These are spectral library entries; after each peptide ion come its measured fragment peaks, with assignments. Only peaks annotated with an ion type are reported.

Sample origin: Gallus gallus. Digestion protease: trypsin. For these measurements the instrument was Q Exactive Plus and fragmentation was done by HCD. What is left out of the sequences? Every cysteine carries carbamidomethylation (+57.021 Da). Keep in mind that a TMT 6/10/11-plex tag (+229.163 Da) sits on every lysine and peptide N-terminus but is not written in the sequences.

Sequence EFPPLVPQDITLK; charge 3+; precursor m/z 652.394
• 101.071	7 <Q immonium>
• 120.081	17 <F immonium>
• 169.133	29 <int(VP-CO)>
• 197.128	25 <int(VP)>
• 198.125	12 <int(PQ-CO)>
• 226.117	31 <int(PQ)>
• 230.170	49 <intact tag>
• 244.092	10 <int(QD)>
• 308.196	7 <int(PPL)>
• 310.213	10 <int(PLV)>
• 331.216	7 <a1>
• 341.145	65 <int(PQD)>
• 359.212	34 <b1>
• 376.275	100 <y1>
• 407.262	9 <int(PPLV)>
• 454.226	6 <int(PQDI)>
• 464.787	9 <y6-H2O++>
• 478.283	9 <a2>
• 489.359	46 <y2>
• 506.281	83 <b2>
• 513.807	5 <y7-NH3++>
• 522.318	15 <y7++>
• 590.407	68 <y3>
• 603.333	21 <b3>
• 703.491	22 <y4>
• 785.473	31 <a5>
• 813.469	74 <b5>
• 818.515	44 <y5>
• 884.537	14 <a6>
• 912.538	34 <b6>
• 929.552	7 <y6-NH3>
• 946.574	7 <y6>
• 1043.630	23 <y7>
Confidence in the match: confident, 99%

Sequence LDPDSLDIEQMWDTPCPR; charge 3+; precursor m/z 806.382
• 101.072	10 <Q immonium>
• 102.055	6 <E immonium>
• 104.053	6 <M immonium>
• 159.092	27 <W immonium>
• 175.119	6 <y1>
• 201.123	14 <int(SL)>
• 215.138	5 <int(IE-CO)>
• 229.119	11 <int(LD)>
• 230.170	36 <intact tag>
• 243.134	7 <int(IE)>
• 255.143	15 <y2-NH3>
• 272.172	17 <y2>
• 302.113	8 <int(WD)>
• 316.152	6 <int(DSL)>
• 343.253	15 <b1>
• 458.280	51 <b2>
• 528.228	5 <int(PDSLD)>
• 529.254	46 <y4>
• 630.302	58 <y5>
• 670.358	30 <b4>
• 739.378	17 <b5-H2O>
• 745.328	26 <y6>
• 757.388	30 <b5>
• 870.477	12 <b6>
• 913.385	6 <y7-H2O>
• 931.404	44 <y7>
• 985.501	100 <b7>
• 1062.452	21 <y8>
• 1098.588	19 <b8>
• 1173.478	7 <y9-NH3>
• 1227.628	10 <b9>
• 1355.681	8 <b10>
Confidence in the match: confident, 99%